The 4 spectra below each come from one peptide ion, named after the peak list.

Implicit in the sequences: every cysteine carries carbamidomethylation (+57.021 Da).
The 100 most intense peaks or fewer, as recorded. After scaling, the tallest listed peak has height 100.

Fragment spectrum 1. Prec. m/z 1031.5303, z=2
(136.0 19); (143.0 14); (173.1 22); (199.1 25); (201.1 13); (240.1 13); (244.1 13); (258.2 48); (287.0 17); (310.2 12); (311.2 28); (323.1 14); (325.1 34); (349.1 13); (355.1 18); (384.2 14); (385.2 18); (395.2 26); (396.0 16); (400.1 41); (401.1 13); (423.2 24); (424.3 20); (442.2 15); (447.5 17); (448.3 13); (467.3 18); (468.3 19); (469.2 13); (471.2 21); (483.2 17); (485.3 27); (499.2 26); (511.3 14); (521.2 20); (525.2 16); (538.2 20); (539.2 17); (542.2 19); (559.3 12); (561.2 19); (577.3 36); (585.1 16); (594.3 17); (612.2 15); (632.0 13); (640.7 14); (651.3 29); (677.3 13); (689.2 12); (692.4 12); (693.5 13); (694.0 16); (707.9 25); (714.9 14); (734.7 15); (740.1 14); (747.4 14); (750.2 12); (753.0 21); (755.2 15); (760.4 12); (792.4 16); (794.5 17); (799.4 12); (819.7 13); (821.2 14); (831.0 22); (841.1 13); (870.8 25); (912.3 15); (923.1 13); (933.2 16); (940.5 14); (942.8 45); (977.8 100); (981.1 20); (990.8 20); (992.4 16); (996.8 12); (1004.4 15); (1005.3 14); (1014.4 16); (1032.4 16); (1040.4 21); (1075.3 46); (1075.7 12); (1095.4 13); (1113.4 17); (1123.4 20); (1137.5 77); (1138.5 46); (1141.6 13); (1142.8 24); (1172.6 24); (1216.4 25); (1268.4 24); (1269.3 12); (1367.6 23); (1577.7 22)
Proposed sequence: TVGINPIVMPSNFDESTIK (near certain, 99%)
Precursor error: +0.4 ppm
Peak identities: y4 = 448.3, y5 = 577.3, y6 = 692.4, y9 = 1040.4, y10 = 1137.5, y11 = 1268.4, y12 = 1367.6, y14 = 1577.7, y18^2+ = 981.1, b2 = 201.1, b3 = 258.2, b5 = 485.3, b8 = 794.5, y5-18 = 559.3, b3-18 = 240.1, b5-18 = 467.3, b5-17 = 468.3, b7-18 = 677.3, a2 = 173.1, y10 iso1 = 1138.5, y11 iso1 = 1269.3

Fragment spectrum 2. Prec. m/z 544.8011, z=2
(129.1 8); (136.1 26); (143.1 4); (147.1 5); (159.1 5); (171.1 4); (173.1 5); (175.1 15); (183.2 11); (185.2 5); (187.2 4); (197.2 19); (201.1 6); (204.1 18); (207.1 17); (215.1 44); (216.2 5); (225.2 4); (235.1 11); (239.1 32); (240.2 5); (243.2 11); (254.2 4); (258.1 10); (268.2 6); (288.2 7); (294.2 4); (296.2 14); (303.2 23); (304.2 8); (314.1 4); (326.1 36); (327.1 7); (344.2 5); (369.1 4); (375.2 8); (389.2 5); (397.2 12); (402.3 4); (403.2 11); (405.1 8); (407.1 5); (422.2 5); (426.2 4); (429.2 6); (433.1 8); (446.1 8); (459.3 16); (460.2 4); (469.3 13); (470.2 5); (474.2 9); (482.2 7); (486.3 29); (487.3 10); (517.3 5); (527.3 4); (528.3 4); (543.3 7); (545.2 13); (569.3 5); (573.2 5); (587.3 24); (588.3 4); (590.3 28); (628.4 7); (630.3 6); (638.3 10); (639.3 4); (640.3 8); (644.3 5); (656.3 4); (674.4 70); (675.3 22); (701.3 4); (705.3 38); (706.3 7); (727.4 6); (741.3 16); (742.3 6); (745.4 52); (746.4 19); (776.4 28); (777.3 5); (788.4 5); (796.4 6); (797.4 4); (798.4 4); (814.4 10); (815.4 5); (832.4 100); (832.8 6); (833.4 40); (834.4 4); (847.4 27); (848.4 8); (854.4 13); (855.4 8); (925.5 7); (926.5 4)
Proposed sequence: [Acetyl]-TISASTPTIR (near certain, 99%)
Precursor error: +0.3 ppm
Peak identities: y1 = 175.1, y2 = 288.2, y3 = 389.2, y4 = 486.3, y5 = 587.3, y6 = 674.4, y7 = 745.4, y8 = 832.4, b3 = 344.2, y4-17 = 469.3, y5-18 = 569.3, y6-18 = 656.3, y7-18 = 727.4, y8-18 = 814.4, b2-18 = 239.1, b3-18 = 326.1, b4-18 = 397.2, y4-17 iso1 = 470.2, y4 iso1 = 487.3, y5 iso1 = 588.3, y6 iso1 = 675.3, y7 iso1 = 746.4

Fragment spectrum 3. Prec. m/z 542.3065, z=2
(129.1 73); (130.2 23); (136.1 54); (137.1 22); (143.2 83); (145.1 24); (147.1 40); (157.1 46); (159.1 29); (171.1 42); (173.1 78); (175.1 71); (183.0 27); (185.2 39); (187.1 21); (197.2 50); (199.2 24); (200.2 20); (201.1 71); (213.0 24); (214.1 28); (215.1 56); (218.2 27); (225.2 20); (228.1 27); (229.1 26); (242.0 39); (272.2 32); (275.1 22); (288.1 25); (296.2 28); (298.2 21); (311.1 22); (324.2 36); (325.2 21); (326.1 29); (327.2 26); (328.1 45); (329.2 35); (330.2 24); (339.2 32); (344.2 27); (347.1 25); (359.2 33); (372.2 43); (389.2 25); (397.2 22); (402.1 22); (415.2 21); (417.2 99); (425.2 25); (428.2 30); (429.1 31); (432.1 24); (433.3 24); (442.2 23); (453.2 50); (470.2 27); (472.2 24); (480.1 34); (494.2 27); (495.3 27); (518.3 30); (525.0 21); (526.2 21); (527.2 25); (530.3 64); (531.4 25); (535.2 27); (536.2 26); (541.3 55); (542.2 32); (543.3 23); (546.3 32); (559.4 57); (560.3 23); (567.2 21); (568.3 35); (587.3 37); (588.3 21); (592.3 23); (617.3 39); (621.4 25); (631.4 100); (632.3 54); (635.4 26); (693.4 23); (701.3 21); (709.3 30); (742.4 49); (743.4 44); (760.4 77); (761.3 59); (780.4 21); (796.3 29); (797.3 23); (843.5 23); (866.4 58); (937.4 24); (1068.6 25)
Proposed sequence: [Gln->pyro-Glu]-QLVETLAQAK (near certain, 99%)
Precursor error: +1.2 ppm
Peak identities: y1 = 147.1, y2 = 218.2, y4 = 417.2, y5 = 530.3, y6 = 631.4, y7 = 760.4, b2 = 225.2, b3 = 324.2, b4 = 453.2, b8 = 866.4, b9 = 937.4, y1-18 = 129.1, y3-18 = 328.1, a2 = 197.2, a3 = 296.2, a4 = 425.2, y5 iso1 = 531.4, y6 iso1 = 632.3

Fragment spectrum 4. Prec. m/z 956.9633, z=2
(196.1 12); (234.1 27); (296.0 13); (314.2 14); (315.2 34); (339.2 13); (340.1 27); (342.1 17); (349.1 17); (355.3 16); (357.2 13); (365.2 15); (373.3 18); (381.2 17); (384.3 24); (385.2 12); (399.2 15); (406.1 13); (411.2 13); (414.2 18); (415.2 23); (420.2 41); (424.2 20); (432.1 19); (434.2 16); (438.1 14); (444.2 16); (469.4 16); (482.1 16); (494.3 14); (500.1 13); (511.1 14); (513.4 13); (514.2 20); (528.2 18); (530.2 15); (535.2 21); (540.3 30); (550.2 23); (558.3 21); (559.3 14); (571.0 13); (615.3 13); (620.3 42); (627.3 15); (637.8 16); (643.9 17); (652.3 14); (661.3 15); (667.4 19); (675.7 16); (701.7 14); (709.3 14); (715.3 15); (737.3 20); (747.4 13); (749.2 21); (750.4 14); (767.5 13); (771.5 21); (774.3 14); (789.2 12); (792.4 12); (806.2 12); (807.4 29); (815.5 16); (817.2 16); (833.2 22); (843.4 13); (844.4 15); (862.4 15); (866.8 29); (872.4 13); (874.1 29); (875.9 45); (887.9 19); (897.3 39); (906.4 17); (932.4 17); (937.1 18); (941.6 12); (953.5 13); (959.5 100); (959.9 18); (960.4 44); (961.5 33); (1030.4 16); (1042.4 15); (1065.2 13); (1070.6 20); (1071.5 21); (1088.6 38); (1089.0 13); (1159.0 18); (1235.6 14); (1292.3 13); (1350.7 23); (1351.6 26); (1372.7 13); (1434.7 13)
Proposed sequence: ISNFTDFEPLEAESSVK (near certain, 99%)
Precursor error: +1.0 ppm
Peak identities: y4 = 420.2, y6 = 620.3, y7 = 749.2, y8 = 862.4, y9 = 959.5, y10 = 1088.6, y11 = 1235.6, y12 = 1350.7, b3 = 315.2, y8-18 = 844.4, y10-17 = 1071.5, b4-18 = 444.2, b6-17 = 661.3, b7-18 = 807.4, a4 = 434.2, a5 = 535.2

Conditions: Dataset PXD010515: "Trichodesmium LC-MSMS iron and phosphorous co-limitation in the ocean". Source species: Trichodesmium erythraeum IMS101. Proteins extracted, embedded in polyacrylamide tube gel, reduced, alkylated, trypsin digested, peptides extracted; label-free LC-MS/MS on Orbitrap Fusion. The sample: strain: IMS101. Proteins were cut into peptides with trypsin. MS used: Orbitrap Fusion. Fragment m/z values are accurate only to about 0.5.